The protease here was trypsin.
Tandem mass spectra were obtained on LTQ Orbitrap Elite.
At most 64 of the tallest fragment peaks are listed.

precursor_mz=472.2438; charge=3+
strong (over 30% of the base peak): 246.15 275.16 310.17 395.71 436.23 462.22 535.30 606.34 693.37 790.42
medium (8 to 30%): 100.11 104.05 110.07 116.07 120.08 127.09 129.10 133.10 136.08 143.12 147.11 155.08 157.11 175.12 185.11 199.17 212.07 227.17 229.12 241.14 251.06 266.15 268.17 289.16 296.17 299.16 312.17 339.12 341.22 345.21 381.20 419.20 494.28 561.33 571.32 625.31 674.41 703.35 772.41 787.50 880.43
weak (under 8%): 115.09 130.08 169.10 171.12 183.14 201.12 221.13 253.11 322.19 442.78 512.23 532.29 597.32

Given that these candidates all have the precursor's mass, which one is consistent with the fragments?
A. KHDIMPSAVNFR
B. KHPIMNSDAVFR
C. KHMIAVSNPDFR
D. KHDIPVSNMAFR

KHDIMPSAVNFR, candidate A. Matches (b and y ions) = 11 for A, 3 for B, 2 for C and 4 for D.

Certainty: 0.90
Peaks accounted for:
- imm. M, 104.05
- imm. H, 110.07
- imm. F, 120.08
- y1, 175.12
- y2, 322.19
- y7++, 395.71
- y3-NH3, 419.20
- y3, 436.23
- b4, 494.28
- y4, 535.30
- y5, 606.34
- b5, 625.31
- y6, 693.37
- y7-H2O, 772.41
- y7, 790.42
- b8, 880.43